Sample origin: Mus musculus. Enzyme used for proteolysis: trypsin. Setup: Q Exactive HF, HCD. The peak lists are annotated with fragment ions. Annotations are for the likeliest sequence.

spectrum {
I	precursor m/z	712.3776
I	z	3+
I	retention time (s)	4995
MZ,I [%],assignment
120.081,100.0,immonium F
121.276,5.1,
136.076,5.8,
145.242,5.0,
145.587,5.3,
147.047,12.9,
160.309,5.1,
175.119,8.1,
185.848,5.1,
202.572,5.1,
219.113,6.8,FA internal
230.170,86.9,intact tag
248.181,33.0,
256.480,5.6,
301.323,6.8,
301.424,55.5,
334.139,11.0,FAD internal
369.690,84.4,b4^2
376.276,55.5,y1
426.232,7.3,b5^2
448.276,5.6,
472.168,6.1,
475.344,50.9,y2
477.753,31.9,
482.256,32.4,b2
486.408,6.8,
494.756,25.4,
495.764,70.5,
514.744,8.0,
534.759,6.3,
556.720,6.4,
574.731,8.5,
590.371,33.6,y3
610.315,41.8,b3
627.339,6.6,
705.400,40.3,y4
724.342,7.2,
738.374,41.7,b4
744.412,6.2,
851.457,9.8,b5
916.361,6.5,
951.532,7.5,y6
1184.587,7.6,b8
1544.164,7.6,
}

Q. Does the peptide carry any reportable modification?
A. Yes, the following: a TMT 6/10/11-plex tag on the N-terminus and a TMT 6/10/11-plex tag on K14.

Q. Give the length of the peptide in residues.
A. Length: 14 residues.

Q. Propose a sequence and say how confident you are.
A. (+229.16)-HDQQLFADFVDDVK(+229.16)
Estimated confidence: 0.99
Next best: none in contention

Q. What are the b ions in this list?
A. b2, b3, b4, b5 and b8.

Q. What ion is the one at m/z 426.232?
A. m/z 426.232 is assigned as b5^2, that is, the first 5 residues (HDQQL), charge 2+.

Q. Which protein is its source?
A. Cell cycle progression protein 1 (Ccpg1, Q640L3), residues 690 to 703.

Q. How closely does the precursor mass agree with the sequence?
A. The calculated m/z equals 712.3773; accordingly, the error equals +0.4 ppm.